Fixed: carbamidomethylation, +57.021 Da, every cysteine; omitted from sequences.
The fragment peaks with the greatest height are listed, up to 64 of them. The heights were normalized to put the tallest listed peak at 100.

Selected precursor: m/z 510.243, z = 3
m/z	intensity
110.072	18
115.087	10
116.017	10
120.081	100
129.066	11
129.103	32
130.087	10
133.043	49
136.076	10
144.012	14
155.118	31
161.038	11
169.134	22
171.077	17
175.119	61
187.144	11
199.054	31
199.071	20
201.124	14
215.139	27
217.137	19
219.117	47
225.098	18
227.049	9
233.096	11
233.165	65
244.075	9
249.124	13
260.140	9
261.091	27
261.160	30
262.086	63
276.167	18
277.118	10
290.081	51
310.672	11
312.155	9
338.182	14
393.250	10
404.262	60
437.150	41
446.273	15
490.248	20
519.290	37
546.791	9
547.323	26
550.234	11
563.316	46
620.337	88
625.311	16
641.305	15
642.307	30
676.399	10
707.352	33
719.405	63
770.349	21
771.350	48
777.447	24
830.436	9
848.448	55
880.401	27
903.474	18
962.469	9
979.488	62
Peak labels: 175.119 = y1 +R | 276.167 = y2 +T | 404.262 = y3 +K | 519.290 = y4 +D | 620.337 = y5 +T | 310.672 = y5++ | 719.405 = y6 +V | 848.448 = y7 +E | 979.488 = y8 +M | 490.248 = y8++ | 546.791 = y9++ +I | 290.081 = b2 +CE | 437.150 = b3 +F | 550.234 = b4 +I | 830.436 = y7-H2O | 962.469 = y8-NH3 | 133.043 = a1 | 262.086 = a2 | 201.124 = int VT | 233.096 = int ME-CO | 233.165 = int FI-CO | 249.124 = int EF-CO | 261.091 = int ME | 261.160 = int FI | 277.118 = int EF | 120.081 = Imm-F
Top candidate: CEFIMEVTDKTR 0.99
Modifications: only the fixed ones
Chemical formula: C64H105N17O22S2
Intensity explained: 57%
Backbone bonds with an ion: 10 of 11
Probably co-isolated: TWSHLPVCTSALR, 3+, precursor 509.93. Ions: 446.273 = y4 | 547.323 = y5 | 625.311 = b5 | 707.352 = y6 | 903.474 = y8

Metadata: Taxon: Dicentrarchus labrax. Sample conditions: material: liver; time: 85 days of feeding. Proteins were digested with trypsin. Run on Q Exactive.